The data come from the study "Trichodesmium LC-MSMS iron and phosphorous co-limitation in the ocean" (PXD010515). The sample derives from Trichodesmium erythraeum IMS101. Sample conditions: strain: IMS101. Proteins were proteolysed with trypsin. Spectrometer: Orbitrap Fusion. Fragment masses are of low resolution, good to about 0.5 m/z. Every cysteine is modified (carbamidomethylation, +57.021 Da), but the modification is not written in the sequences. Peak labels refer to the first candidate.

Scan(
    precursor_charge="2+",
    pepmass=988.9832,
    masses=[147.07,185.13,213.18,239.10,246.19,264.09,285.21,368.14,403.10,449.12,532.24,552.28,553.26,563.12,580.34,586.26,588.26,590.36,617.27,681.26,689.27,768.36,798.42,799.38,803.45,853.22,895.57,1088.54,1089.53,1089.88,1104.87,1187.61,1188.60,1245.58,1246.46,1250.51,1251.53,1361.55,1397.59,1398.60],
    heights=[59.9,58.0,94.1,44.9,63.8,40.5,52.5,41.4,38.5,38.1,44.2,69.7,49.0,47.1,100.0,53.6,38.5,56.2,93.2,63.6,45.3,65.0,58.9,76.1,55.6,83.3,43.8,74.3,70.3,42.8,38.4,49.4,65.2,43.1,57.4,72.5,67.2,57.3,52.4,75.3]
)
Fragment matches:
b5 580.34
b2 213.18
y5 617.27
y11 1250.51
a5 552.28
y11 M+1 1251.53
y13^2 768.36
y2 246.19
y1 147.07
b7 798.42
a2 185.13
y10^2 590.36
y7 803.45
y12 1397.59
b11 1245.58
Peptide call: LVETHFANFDADEELVK
Match probability: 99%
Other candidates: n/a
Formula: C89H133N21O30 | Error: -0.4 ppm | Explained intensity: 43% | Protein: 3-dehydroquinate synthase (Tery_2977, Q110D9) | Location: 263-279 | Species: Trichodesmium erythraeum